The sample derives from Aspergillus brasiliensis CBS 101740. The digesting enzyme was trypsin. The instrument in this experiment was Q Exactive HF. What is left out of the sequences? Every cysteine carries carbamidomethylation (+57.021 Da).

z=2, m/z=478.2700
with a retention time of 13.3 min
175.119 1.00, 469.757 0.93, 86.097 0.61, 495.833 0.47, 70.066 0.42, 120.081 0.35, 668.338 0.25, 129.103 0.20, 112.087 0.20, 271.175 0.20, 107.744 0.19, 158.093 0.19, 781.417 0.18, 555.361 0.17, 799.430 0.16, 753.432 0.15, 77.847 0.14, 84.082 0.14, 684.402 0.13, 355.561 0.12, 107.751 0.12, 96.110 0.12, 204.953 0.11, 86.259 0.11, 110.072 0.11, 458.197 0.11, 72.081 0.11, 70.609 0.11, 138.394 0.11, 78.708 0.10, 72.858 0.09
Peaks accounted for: 175.119 (y1+); 555.361 (y5+); 684.402 (y6+); 799.430 (y7+); 458.197 (b4+); 668.338 (b6+); 781.417 (b7+); 158.093 (y1-NH3+); 271.175 (y2-NH3+); 469.757 (p-NH3++); 70.066 (immonium P); 86.097 (immonium L/I); 112.087 (immonium R-NH3)
Peptide: RDEGPILR (high, 99%)
Theoretical neutral mass: 954.5247 Da
Matched intensity: 61%
From protein: Uncharacterized protein (ASPBRDRAFT_193969, A0A1L9UUE7)
Location: 572-579
Protein's organism: Aspergillus brasiliensis
Precursor neutral mass: 954.525 Da